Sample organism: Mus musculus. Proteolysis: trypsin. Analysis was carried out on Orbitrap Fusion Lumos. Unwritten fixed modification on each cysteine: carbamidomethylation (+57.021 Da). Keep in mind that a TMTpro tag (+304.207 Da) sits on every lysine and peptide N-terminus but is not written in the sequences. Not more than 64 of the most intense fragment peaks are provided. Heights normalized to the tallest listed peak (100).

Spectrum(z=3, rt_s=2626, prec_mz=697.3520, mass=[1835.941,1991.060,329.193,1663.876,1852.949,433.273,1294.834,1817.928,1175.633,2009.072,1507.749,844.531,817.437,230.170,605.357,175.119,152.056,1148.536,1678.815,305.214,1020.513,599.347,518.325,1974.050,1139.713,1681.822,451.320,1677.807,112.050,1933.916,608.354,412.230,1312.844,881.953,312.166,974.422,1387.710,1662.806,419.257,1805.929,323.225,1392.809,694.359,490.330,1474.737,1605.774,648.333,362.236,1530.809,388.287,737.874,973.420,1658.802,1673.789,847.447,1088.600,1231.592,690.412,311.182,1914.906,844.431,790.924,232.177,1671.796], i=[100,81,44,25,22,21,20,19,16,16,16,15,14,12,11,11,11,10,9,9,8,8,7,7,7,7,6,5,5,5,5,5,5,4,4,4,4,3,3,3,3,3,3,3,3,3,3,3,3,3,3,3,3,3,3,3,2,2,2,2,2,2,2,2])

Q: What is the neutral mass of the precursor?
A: The calculation (m/z − 1.00728) × 3 returns 2089.034 Da.

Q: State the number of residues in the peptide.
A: Length: 14 residues.

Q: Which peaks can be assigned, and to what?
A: 175.119: y1+, 305.214: cleaved tag, 311.182: y3-H2O+, 312.166: y3-NH3+, 329.193: y3+, 362.236: b1+, 412.230: y4-H3PO4+, 419.257: b2+, 490.330: a3+, 518.325: b3+, 605.357: b4+, 694.359: y10-H3PO4++, 737.874: y11-H3PO4++, 790.924: b10++, 817.437: b6+, 844.531: y5-H3PO4+, 1088.600: y7-H3PO4+, 1148.536: b9+, 1175.633: y8-H3PO4+, 1387.710: y10-H3PO4+, 1474.737: y11-H3PO4+, 1663.876: b11-H3PO4+, 1671.796: y12+

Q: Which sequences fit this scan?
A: GGVSPDSEDKT(+79.97)PGR (0.99)

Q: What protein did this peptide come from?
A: WW domain binding protein 1-like (Wbp1l, Q8BGW2), residues 235 to 248.